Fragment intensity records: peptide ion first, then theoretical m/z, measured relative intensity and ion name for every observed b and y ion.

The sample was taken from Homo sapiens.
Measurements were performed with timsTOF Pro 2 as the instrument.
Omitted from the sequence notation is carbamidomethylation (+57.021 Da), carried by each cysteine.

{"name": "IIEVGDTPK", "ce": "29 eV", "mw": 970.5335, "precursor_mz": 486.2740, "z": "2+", "masses": [244.166, 345.213, 356.218, 517.262, 616.330, 728.383, 745.373, 858.457], "heights": [56, 34, 33, 24, 25, 34, 100, 28], "ion": ["y2", "y3", "b3", "y5", "y6", "b7", "y7", "y8"]}

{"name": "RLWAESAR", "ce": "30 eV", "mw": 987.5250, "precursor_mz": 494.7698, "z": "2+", "masses": [527.309, 656.352, 719.347, 743.383, 814.421, 832.431], "heights": [39, 100, 58, 48, 63, 85], "ion": ["b4", "b5", "y6", "b6", "b7", "y7"]}

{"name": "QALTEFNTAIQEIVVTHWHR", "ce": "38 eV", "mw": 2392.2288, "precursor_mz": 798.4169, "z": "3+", "masses": [200.103, 313.187, 414.235, 498.257, 524.296, 543.277, 588.817, 635.316, 652.847, 709.389, 736.364, 744.907, 795.431, 804.389, 835.432, 852.452, 905.436, 925.987, 934.501, 990.508, 1041.032, 1041.536, 1047.585, 1097.574, 1133.092, 1176.627, 1304.686, 1346.659, 1417.770], "heights": [47, 35, 80, 71, 79, 60, 72, 57, 49, 100, 69, 79, 88, 74, 44, 98, 86, 53, 33, 78, 92, 52, 24, 37, 57, 38, 22, 22, 51], "ion": ["b2", "b3", "b4", "y3", "y8^2", "b5", "y9^2", "y4", "y10^2", "y11^2", "y5", "y12^2", "y13^2", "b7", "y6", "y14^2", "b8", "y15^2", "y7", "y16^2", "y17^2", "b18^2", "y8", "y18^2", "y19^2", "y9", "y10", "b12", "y11"]}

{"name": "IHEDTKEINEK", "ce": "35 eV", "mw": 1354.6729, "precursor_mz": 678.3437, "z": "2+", "masses": [251.150, 276.155, 380.193, 390.198, 495.220, 503.282, 596.267, 632.325, 853.405, 861.468, 966.489, 976.495, 1080.532, 1105.537, 1242.596], "heights": [84, 74, 67, 70, 78, 81, 85, 100, 66, 49, 52, 54, 37, 53, 35], "ion": ["b2", "y2", "b3", "y3", "b4", "y4", "b5", "y5", "b7", "y7", "b8", "y8", "b9", "y9", "y10"]}